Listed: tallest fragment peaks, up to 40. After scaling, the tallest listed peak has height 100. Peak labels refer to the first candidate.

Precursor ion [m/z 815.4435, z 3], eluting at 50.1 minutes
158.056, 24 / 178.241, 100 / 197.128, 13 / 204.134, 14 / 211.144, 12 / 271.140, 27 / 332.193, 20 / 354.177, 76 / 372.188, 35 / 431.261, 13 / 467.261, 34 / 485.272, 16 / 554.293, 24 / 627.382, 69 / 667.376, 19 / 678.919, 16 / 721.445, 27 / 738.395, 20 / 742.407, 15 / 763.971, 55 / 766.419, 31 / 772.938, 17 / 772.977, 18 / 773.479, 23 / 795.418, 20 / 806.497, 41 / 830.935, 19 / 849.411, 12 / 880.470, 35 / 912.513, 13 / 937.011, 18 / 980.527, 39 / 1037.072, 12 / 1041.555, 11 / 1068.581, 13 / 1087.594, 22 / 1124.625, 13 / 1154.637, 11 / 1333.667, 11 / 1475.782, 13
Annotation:
y2 +GK: 204.134
y3 +Q: 332.193
y4 +V: 431.261
y6 +PV: 627.382
y7 +D: 742.407
y9 +AV: 912.513
y10 +E: 1041.555
y11 +L: 1154.637
y14 +PSH: 1475.782
y14^2: 738.395
y15^2 +N: 795.418
y16^2 +A: 830.935
y17^2 +V: 880.470
y18^2 +L: 937.011
y19^2 +S: 980.527
y20^2 +L: 1037.072
y21^2 +T: 1087.594
b1 +(carb)-N: 158.056
b2 +I: 271.140
b3 +T: 372.188
b4 +L: 485.272
b3-H2O: 354.177
b4-H2O: 467.261
b5-H2O: 554.293
b6-H2O: 667.376
internal PV: 197.128
Putative IDs:
- (carb)-NITLSLVANPSHLEAVDPVVQGK, probability 90%
Chemical formula: C107H178N30O35; Theoretical neutral mass: 2443.3071 Da; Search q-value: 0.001; Observed mass: 2443.309 Da; Stretches of unproven order: P10-H12, A15-V16, P18-V19, G22-K23

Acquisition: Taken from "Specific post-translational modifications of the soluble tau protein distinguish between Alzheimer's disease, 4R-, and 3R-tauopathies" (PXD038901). Species: Homo sapiens. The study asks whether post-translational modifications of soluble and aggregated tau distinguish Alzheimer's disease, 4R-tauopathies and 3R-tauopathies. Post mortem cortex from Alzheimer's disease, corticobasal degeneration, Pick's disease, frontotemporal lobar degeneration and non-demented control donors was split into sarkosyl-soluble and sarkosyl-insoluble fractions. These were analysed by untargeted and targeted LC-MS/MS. Sample details: material: post mortem brain cortex. Digestion enzyme: trypsin. The instrument in this experiment was Orbitrap Fusion Lumos; ions were fragmented by HCD.